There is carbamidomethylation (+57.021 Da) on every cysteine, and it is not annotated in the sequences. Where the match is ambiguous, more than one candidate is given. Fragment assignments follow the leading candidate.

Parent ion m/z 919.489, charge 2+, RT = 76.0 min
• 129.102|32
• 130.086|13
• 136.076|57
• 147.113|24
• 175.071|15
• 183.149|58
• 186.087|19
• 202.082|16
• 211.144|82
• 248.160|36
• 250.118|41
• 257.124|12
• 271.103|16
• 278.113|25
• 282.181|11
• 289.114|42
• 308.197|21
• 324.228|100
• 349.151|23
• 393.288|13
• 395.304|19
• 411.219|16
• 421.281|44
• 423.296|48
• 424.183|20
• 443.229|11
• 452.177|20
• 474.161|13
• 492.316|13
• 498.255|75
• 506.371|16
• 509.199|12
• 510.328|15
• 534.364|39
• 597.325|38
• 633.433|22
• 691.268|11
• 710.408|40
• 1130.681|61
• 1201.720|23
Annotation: 147.113 is y_1 +K; 248.160 is y_2 +T; 411.219 is y_3 +Y; 498.255 is y_4 +S; 597.325 is y_5 +V; 710.408 is y_6 +L; 1130.681 is y_10; 1201.720 is y_11 +A; 175.071 is b_2 +SS; 289.114 is b_3 +N; 452.177 is b_4 +Y; 509.199 is b_5 +G; 129.102 is y_1-H2O; 130.086 is y_1-NH3; 271.103 is b_3-H2O; 691.268 is b_7-NH3; 424.183 is a_4; 183.149 is PL-CO internal; 186.087 is GQ internal; 202.082 is SN internal; 211.144 is PL internal; 250.118 is NY-CO internal; 257.124 is GQA internal; 278.113 is NY internal; 282.181 is APL internal; 308.197 is PLP internal; 324.228 is LPI internal; 349.151 is YGQ internal; 421.281 is PLPI internal; 423.296 is PILV internal; 510.328 is PILVS internal; 534.364 is PLPIL internal; 633.433 is PLPILV internal; 136.076 is imm(Y)
Candidate: SSNYGQAPLPILVSYTK
How sure: 99%
Alternative assignments: none close
PTMs: none
Chemical formula: C84H132N20O26
Backbone bonds with an ion: 12 of 16
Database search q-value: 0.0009
Cleavage: one end was not made by the enzyme
Residues whose order the peaks leave open: P8-I11

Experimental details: Protease for the digest: trypsin. Tandem mass spectra were obtained on Q Exactive.